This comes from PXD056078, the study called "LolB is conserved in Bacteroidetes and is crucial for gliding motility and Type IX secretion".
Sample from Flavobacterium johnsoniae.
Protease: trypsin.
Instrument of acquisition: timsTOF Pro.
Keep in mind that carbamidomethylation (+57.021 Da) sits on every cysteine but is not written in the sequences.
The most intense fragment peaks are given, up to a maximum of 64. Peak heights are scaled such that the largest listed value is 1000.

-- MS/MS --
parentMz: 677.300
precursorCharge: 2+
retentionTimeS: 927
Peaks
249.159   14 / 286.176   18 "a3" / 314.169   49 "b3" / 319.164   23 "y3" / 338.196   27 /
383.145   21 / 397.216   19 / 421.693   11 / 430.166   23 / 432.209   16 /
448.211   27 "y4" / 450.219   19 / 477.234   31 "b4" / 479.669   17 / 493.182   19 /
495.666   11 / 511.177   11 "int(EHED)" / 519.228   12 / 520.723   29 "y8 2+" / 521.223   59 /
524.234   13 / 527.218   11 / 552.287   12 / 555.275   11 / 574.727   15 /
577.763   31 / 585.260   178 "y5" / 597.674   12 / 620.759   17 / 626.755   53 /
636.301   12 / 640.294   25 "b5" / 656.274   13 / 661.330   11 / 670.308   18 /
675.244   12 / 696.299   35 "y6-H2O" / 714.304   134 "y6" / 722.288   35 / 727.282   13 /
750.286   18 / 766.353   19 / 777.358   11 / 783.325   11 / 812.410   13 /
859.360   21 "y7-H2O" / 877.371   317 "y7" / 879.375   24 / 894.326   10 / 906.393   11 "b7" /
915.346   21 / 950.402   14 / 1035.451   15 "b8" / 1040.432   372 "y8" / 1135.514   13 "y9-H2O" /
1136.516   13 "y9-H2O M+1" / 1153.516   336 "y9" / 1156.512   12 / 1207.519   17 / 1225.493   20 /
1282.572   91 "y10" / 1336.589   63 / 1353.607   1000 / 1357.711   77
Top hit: AEIYYEHEDGK
How sure: firm, 99%
Modifications: none; Monoisotopic mass: 1352.5885 Da; Matched intensity: 48%; Protein match: Membrane protein insertase YidC (yidC, A5FHA5); Protein positions: 243-253; Precursor neutral mass: 1352.585 Da; Termini: one end was not made by the enzyme